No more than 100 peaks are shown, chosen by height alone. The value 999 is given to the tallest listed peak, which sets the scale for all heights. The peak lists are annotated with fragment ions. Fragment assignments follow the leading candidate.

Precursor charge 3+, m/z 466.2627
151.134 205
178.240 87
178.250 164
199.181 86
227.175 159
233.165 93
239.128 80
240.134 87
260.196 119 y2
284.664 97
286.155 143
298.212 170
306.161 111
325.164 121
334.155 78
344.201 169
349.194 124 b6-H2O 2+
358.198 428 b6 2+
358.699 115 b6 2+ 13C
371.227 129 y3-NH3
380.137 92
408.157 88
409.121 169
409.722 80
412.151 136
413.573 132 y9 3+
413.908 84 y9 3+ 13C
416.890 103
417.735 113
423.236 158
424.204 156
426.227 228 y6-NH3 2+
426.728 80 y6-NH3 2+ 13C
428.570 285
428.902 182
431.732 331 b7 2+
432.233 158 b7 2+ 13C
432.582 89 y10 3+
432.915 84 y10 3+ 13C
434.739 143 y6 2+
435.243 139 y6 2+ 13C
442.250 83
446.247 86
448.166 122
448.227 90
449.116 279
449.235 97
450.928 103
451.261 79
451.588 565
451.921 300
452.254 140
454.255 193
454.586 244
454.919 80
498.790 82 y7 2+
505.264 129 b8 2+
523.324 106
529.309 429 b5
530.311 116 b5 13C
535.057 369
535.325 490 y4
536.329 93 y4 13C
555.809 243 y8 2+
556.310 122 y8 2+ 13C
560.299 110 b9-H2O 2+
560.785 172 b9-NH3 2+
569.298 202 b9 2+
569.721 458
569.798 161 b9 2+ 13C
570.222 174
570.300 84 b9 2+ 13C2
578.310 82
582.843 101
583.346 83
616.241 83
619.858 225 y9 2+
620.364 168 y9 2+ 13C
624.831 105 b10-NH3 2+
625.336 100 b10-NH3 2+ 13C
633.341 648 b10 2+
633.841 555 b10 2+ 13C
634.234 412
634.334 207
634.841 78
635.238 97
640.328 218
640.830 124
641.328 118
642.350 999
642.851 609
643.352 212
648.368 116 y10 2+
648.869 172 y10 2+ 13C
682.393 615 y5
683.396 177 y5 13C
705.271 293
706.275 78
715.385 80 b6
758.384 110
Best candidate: TGKNKWFFQKL
Confidence in the match: 0.99
Other contenders: -
Modifications: none
Molecular formula: C68H101N17O15
Theoretical neutral mass: 1395.7663 Da
Precursor error: -0.0 ppm
Share of listed intensity explained: 42%
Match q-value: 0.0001
Protein match: Large ribosomal subunit protein eL27 (RPL27, P61353)
Organism: Homo sapiens
Precursor neutral mass: 1395.766 Da
Order not fixed by the main ion series: none

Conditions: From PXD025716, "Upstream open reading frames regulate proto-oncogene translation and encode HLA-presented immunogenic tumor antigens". The sample comes from Homo sapiens. The sample: material: CD34-enriched hematopoietic progenitor cells from mobilized blood; clinical group: benign (no hematological malignancy); extract: HLA class I peptides (W6/32 immunoaffinity); method: nano-LC-MS/MS, Orbitrap Fusion Lumos, CID, positive. Prep note: protease digestion skipped. Frag. method: CID.